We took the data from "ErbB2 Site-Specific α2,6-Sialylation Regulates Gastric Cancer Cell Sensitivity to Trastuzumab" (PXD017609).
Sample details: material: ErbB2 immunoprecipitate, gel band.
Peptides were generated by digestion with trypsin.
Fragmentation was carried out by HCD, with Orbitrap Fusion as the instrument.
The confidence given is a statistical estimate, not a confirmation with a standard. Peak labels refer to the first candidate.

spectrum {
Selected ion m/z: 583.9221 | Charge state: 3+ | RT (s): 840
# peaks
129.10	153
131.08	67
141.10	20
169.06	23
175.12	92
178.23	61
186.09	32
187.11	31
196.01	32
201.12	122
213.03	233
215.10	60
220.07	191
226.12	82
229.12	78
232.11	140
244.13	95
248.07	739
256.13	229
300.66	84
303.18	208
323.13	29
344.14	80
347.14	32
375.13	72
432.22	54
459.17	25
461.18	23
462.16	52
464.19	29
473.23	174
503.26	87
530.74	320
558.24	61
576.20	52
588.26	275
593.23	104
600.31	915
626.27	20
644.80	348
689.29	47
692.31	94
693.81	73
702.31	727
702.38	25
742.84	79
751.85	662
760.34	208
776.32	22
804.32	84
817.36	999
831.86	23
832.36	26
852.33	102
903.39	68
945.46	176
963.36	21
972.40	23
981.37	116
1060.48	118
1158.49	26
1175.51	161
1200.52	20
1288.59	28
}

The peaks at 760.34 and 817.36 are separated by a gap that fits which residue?
The spacing of 57.02 matches glycine (G), whose residue mass is 57.02.

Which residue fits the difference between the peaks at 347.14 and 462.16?
The gap amounts to 115.02; the matching residue is aspartate (D) at residue mass 115.03.

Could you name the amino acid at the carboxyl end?
It is arginine (R).

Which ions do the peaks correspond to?
  175.12 y1 +R
  303.18 y2 +Q
  432.22 y3 +E
  503.26 y4 +A
  600.31 y5 +P
  300.66 y5++
  760.34 y6 +C(+57.02)
  817.36 y7 +G
  945.46 y8 +K
  473.23 y8++
  1060.48 y9 +D
  530.74 y9++
  1175.51 y10 +D
  588.26 y10++
  1288.59 y11 +L
  644.80 y11++
  702.31 y12++ +D
  751.85 y13++ +V
  831.86 y14++ +C(+57.02)
  248.07 b2 +SC(+57.02)
  347.14 b3 +V
  462.16 b4 +D
  1158.49 y10-NH3
  693.81 y12-NH3++
  742.84 y13-H2O++
  972.40 b9-H2O
  220.07 a2
  187.11 internal VD-CO
  201.12 internal DL-CO
  215.10 internal VD
  229.12 internal DL
  244.13 internal DK
  344.14 internal DLD
  375.13 internal C(+57.02)VD
  459.17 internal DLDD
  461.18 internal DKGC(+57.02)
  832.36 y14++ isotope

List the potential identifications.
{"SC(+57.02)VDLDDKGC(+57.02)PAEQR": "confident"}

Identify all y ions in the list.
y1, y2, y3, y4, y5, y6, y7, y8, y9, y10, y11, y12, y13 and y14.

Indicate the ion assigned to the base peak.
m/z 817.36 is y7: the last 7 residues (GCPAEQR), charge 1+.